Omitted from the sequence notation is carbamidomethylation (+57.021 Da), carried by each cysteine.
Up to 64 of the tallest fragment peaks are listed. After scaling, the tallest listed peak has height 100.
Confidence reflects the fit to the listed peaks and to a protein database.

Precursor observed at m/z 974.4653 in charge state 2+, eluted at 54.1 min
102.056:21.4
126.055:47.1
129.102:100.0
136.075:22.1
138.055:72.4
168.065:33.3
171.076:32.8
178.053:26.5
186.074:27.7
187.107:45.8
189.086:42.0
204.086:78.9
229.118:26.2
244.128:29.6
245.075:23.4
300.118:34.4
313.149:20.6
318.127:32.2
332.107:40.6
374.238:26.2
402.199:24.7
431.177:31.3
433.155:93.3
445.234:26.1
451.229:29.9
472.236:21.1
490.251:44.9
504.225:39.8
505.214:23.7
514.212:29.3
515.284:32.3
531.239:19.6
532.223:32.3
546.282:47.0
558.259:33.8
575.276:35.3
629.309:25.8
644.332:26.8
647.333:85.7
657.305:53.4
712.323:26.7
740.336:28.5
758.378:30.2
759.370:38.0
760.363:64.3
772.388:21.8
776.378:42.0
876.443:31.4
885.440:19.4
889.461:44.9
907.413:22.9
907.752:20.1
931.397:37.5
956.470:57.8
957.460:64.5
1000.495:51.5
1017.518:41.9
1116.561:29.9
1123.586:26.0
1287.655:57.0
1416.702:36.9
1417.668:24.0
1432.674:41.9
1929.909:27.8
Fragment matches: {"y3 +KIN": 374.238, "y5 +GD": 546.282, "y6 +T": 647.333, "y7 +E": 776.378, "y8 +L": 889.461, "y9 +Q": 1017.518, "y12 +GNV": 1287.655, "y12^2+": 644.332, "y13 +E": 1416.702, "y14^2+ +V": 758.378, "b2 +TS": 189.086, "b3 +E": 318.127, "b4 +D": 433.155, "b5 +V": 532.223, "b9": 931.397, "y2-17": 229.118, "y4-17": 472.236, "y9-17": 1000.495, "b2-18": 171.076, "b3-18": 300.118, "b5-18": 514.212, "a5": 504.225, "int. SED": 332.107, "int. TGDK": 402.199, "int. SEDV": 431.177, "imm E": 102.056}
Best match: TSEDVEGNVQLETGDKIN
P(correct): 0.99
Bonds covered: 11 of 17
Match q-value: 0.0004
From protein: Cold shock domain-containing protein E1 (Csde1, Q91W50)
Taxon: Mus musculus
Residues whose order the peaks leave open: T1-S2, G7-V9, G14-D15, K16-N18

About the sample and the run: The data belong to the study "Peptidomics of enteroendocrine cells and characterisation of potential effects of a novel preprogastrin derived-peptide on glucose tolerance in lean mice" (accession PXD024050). The sample was prepared from Mus musculus. The samples were not digested with a protease. Analysis was carried out on Q Exactive.